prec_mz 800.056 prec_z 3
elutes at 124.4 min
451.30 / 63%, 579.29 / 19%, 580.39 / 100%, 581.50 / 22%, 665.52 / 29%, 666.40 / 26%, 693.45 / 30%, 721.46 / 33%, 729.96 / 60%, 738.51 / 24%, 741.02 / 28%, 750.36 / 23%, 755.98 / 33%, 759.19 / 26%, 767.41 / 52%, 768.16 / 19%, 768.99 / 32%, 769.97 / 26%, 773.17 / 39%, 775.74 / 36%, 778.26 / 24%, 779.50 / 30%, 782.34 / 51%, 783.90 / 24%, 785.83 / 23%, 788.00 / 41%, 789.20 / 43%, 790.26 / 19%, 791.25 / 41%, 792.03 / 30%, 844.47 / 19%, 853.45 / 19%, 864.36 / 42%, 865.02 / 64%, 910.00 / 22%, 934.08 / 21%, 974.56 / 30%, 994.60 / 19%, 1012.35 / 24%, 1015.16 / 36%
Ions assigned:
- 451.30: y(1)
- 580.39: y(2)
- 581.50: y(2)+i
- 665.52: b(9)²⁺
- 693.45: y(3)
- 721.46: b(4)
- 729.96: b(10)²⁺
- 773.17: b(11)²⁺
- 844.47: b(12)-H2O²⁺
- 853.45: y(4)
- 910.00: b(13)²⁺
- 974.56: b(14)²⁺
- 994.60: b(6)-H2O
- 1012.35: b(6)
Peptide: [+304.2071]-MGEVYQMDAESC[+57.0215]IEK[+304.2071], probability 0.90
Mods: a TMTpro tag on the N-terminus, carbamidomethylation on C12 and a TMTpro tag on K15 | Formula: C89[13C]14H166N20[15N]4O34S3 | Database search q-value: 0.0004 | From protein: Very large A-kinase anchor protein (CRYBG3, Q68DQ2) | Order not shown by the fragments: M1-V4, Y5-Q6, M7-A9

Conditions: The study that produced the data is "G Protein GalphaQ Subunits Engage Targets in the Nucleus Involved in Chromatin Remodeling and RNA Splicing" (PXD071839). The biological source of the sample is Homo sapiens. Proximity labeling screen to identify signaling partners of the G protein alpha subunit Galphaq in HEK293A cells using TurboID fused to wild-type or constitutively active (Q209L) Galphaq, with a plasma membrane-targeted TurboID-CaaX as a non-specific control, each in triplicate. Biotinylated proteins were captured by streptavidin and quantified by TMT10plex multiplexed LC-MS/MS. Conditions of this sample: strain: HEK293A; material: cells; extract: streptavidin pulldown of biotinylated proteins; multiplexed conditions: Galphaq(Q209L)-TurboID, Galphaq(wild type)-TurboID, TurboID-CaaX control. Digested with trypsin. The measurements used Orbitrap Fusion as the mass spectrometer and CID for fragmentation. The fragment scans are low resolution (about ±0.5 m/z).